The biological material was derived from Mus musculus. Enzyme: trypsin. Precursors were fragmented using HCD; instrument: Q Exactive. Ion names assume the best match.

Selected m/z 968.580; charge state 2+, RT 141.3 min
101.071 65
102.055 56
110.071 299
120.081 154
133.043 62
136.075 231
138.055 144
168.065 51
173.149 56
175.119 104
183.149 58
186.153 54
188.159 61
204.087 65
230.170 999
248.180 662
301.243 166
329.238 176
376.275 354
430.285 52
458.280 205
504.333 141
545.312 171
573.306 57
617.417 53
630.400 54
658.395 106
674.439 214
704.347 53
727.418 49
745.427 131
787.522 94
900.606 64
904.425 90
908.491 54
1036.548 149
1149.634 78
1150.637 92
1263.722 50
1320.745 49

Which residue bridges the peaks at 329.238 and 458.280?
A gap of 129.042 fits glutamate (E), residue mass 129.043.

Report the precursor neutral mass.
(m/z − 1.00728) × 2 = 1935.145 Da.

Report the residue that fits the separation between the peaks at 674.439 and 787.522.
The gap comes to 113.083. The residue that fits is leucine or isoleucine (L/I), residue mass 113.084.

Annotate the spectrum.
y1: 376.275
y2: 504.333
y3: 617.417
y4: 674.439
y5: 787.522
y6: 900.606
b1: 329.238
b2: 458.280
b3: 545.312
b4: 658.395
b5: 745.427
b6: 908.491
b7: 1036.548
b8: 1149.634
b5-H2O: 727.418
a1: 301.243
a2: 430.285
a4: 630.400
imm Q: 101.071
imm E: 102.055
imm Y: 136.075
whole tag: 230.170
b8+i: 1150.637

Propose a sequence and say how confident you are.
(+229.16)-VESLSYQLLGLQK(+229.16) 0.99

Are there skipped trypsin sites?
Missed sites: 0.

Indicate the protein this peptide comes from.
Lamin-B2 (Lmnb2, P21619), residues 292 to 304.

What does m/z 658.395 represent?
The ion at m/z 658.395 is b4, corresponding to the first 4 residues (VESL), charge 1+.

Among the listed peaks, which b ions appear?
b1, b2, b3, b4, b5, b6, b7 and b8.